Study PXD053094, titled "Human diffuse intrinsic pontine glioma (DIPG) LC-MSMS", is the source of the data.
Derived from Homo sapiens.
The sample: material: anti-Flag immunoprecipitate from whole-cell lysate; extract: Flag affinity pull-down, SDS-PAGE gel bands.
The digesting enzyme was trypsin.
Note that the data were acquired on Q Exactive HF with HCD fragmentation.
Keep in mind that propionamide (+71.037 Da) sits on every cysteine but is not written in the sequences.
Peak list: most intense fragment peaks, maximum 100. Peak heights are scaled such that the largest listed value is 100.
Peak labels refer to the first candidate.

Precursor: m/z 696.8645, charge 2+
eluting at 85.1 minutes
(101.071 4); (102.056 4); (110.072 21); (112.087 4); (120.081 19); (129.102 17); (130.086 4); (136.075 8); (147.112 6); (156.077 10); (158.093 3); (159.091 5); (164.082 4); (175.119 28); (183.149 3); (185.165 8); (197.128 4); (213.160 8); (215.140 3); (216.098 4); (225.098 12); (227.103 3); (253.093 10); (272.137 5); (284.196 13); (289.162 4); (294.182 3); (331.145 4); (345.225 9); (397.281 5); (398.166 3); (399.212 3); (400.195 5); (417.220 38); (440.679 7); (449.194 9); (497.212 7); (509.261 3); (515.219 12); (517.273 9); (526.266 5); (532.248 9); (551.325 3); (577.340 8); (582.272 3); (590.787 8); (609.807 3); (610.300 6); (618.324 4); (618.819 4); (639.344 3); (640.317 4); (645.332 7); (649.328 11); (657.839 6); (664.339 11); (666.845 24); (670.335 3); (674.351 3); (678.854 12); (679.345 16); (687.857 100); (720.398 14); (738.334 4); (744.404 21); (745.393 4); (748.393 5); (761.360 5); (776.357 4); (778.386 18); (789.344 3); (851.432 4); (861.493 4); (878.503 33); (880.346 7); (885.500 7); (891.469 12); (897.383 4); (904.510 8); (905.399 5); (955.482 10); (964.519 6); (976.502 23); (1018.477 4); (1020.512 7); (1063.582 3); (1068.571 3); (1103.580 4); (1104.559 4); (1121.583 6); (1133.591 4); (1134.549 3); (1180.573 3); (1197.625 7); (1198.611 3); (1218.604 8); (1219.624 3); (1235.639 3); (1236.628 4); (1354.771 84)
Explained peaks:
y1 +R 175.119
y2 +N 289.162
y3 +Q 417.220
y4 +D 532.248
y5 +I 645.332
y6 +V 744.404
y7 +D[+37.9469] 897.383
y7^2 449.194
y10 +AIV 1180.573
y10^2 590.787
y11^2 +V 640.317
b2 +LV 213.160
b3 +A 284.196
b4 +I 397.281
b6 +VD[+37.9469] 649.328
b7 +V 748.393
b9 +ID 976.502
b10 +Q 1104.559
b11 +N 1218.604
y1-17 158.093
y2-17 272.137
y3-18 399.212
y3-17 400.195
y4-17 515.219
y7-17 880.346
y7-17^2 440.679
y10-17^2 582.272
a2 185.165
a7 720.398
parent-18^2 687.857
immonium Q 101.071
immonium R-17 112.087
Best candidate: LVAIVDVIDQNR plus a calcium ion in place of two protons (+37.947 Da), site not determined [0.90]
Species: Homo sapiens | Measured neutral mass: 1391.714 Da